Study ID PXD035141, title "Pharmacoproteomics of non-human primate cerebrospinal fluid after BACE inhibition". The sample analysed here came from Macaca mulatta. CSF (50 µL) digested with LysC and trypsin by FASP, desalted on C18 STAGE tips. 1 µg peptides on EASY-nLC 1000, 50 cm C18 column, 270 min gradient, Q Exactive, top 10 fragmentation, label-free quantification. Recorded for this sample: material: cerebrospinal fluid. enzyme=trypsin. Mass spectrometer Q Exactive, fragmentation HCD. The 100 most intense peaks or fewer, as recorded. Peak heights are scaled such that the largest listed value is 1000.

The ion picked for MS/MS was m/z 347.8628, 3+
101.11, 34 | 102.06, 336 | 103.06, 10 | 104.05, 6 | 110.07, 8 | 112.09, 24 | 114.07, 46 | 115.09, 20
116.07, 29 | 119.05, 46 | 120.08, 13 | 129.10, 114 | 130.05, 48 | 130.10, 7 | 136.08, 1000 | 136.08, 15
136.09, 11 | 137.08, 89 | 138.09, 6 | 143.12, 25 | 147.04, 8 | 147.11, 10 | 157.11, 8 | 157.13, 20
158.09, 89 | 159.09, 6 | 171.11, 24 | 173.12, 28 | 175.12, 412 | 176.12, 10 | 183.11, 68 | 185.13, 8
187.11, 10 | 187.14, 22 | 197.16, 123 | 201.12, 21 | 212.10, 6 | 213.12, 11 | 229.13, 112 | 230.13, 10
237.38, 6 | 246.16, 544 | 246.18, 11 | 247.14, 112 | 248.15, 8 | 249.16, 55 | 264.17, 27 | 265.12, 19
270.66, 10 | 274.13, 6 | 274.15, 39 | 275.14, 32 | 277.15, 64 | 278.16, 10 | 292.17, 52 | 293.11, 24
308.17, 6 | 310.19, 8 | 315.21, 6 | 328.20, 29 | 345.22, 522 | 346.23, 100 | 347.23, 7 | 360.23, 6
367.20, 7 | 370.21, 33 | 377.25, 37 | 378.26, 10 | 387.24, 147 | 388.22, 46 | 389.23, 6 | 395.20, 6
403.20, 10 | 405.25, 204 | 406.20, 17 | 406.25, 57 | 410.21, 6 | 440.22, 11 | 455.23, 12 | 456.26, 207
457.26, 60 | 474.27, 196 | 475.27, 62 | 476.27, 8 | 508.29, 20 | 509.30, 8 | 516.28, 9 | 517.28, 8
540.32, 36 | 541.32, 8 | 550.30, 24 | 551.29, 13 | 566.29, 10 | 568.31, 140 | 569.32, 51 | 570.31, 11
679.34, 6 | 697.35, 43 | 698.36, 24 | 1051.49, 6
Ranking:
1) KYLYEVAR, 99%
Modifications: none; Calculated monoisotopic mass: 1040.5655 Da; Precursor mass error: +1.0 ppm; Bonds covered: 6 of 7; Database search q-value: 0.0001
Peak labels:
mz,ion
101.11,a1
102.06,immonium E
103.06,immonium E+i
112.09,immonium R-NH3
136.08,immonium Y
137.08,immonium Y+i
143.12,int VA-CO
157.11,y1-H2O
158.09,y1-NH3
159.09,y1-NH3+i
171.11,int VA
173.12,y3^2
175.12,y1
176.12,y1+i
229.13,y2-NH3
230.13,y2-NH3+i
246.16,y2
249.16,int YL-CO
264.17,a2
265.12,int YE-CO
274.15,b2-H2O
275.14,b2-NH3
277.15,int YL
278.16,int YL+i
292.17,b2
293.11,int YE
328.20,y3-NH3
345.22,y3
346.23,y3+i
347.23,y3+2i
377.25,a3
378.26,a3+i
387.24,b3-H2O
388.22,b3-NH3
389.23,b3-NH3+i
405.25,b3
406.20,int LYE
406.25,b3+i
440.22,int YLY
456.26,y4-H2O
457.26,y4-H2O+i
474.27,y4
475.27,y4+i
540.32,a4
541.32,a4+i
550.30,b4-H2O
568.31,b4
569.32,b4+i
679.34,b5-H2O
697.35,b5
698.36,b5+i